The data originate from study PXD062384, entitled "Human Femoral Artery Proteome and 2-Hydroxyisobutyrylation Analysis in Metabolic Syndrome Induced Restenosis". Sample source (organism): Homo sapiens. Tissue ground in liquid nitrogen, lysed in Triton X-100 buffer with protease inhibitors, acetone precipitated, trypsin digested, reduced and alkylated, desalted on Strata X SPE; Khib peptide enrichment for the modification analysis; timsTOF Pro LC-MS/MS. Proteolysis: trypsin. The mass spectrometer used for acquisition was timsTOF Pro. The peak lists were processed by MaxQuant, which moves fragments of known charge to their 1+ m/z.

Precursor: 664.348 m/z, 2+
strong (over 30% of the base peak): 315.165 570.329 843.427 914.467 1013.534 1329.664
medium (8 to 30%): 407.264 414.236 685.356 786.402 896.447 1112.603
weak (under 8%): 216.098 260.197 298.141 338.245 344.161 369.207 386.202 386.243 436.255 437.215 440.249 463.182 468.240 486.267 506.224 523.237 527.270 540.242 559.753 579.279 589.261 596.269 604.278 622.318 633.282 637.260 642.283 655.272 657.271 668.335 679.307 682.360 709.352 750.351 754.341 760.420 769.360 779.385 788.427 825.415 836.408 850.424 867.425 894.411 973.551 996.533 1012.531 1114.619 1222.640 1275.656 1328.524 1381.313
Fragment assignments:
| m/z | ion |
|---|---|
| 216.098 | b2 |
| 260.197 | y2 |
| 298.141 | b3-NH3 |
| 315.165 | b3 |
| 386.243 | a4 |
| 407.264 | y3 |
| 414.236 | b4 |
| 468.240 | b5-NH3 |
| 570.329 | y4 |
| 668.335 | y5-NH3 |
| 685.356 | y5 |
| 786.402 | y6 |
| 825.415 | y7-H2O |
| 843.427 | y7 |
| 896.447 | y8-H2O |
| 914.467 | y8 |
| 1013.534 | y9 |
| 1112.603 | y10 |
| 1222.640 | y11-H2O |
Interpretation: SQVVAGTN(+0.98)YFIK [99%]
Modified residues: deamidation on N8; Formula: C61H94N14O19; Calculated mass: 1326.6820 Da; Bond coverage: 9 of 11; From protein: Cystatin-B (CSTB, P04080); Species: Homo sapiens; Measured neutral mass: 1326.681 Da; Stretches of unproven order: S1-Q2, I11-K12